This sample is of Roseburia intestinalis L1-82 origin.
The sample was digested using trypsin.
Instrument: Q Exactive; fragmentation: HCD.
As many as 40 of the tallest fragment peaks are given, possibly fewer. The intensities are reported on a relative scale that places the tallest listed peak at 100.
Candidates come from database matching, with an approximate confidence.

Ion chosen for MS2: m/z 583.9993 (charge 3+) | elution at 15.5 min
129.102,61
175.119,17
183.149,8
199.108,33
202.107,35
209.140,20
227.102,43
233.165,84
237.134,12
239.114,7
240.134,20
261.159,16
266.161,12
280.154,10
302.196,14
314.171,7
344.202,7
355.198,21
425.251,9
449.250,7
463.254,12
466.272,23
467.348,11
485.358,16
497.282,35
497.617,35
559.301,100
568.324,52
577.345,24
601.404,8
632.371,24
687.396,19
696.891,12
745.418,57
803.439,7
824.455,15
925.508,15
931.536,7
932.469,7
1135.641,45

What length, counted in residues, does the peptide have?
Length: 15 residues.

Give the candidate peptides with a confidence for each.
#1 IFPEKPITHKPMGVR (confidence 99%)

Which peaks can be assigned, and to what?
ion	m/z
y1	175.119
int PE-CO	199.108
int PE	227.102
a2	233.165
int TH	239.114
b2	261.159
int HK	266.161
y5^2+	280.154
y6^2+	344.202
int PEK	355.198
int PITH	449.250
y8^2+	463.254
y13^3+	497.282
y13^3+ M+1	497.617
y5	559.301
y10^2+	568.324
int PITHK	577.345
y11^2+	632.371
y6	687.396
y12^2+	696.891
y13^2+	745.418
y7	824.455
y8	925.508
y10	1135.641